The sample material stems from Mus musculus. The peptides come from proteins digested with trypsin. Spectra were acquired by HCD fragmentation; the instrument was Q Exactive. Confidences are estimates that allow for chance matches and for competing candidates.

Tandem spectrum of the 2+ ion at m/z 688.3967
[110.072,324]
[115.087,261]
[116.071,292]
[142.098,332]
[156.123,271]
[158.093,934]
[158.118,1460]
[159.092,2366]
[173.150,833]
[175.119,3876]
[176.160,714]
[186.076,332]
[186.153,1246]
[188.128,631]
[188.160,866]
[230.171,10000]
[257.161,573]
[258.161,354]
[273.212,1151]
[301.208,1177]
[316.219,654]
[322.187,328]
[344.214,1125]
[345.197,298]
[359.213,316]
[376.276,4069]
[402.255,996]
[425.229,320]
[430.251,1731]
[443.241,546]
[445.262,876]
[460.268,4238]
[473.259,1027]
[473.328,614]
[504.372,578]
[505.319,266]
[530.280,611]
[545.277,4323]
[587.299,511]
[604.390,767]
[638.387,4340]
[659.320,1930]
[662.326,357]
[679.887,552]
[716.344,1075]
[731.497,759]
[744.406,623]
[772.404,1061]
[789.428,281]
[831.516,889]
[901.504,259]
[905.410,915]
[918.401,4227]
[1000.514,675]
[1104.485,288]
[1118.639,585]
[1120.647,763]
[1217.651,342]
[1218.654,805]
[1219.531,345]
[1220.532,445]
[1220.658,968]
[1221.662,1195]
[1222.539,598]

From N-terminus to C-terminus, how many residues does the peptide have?
Length: 7 residues.

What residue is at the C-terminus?
Residue: lysine (K).

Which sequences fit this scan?
[TMT6plex]-AEDNLK[Succinyl]K[TMT6plex]
ID confidence: fairly confident

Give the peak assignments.
376.28 y1 | 604.39 y2 | 831.52 y4 | 301.21 b1 | 430.25 b2 | 545.28 b3 | 659.32 b4 | 772.40 b5 | 1000.51 b6 | 273.21 a1 | 402.26 a2 | 744.41 a5 | 679.89 p-NH3++ | 230.17 tag ion

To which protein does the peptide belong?
Ryanodine receptor 1 (Ryr1, E9PZQ0), residues 947 to 953.

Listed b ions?
b1, b2, b3, b4, b5 and b6.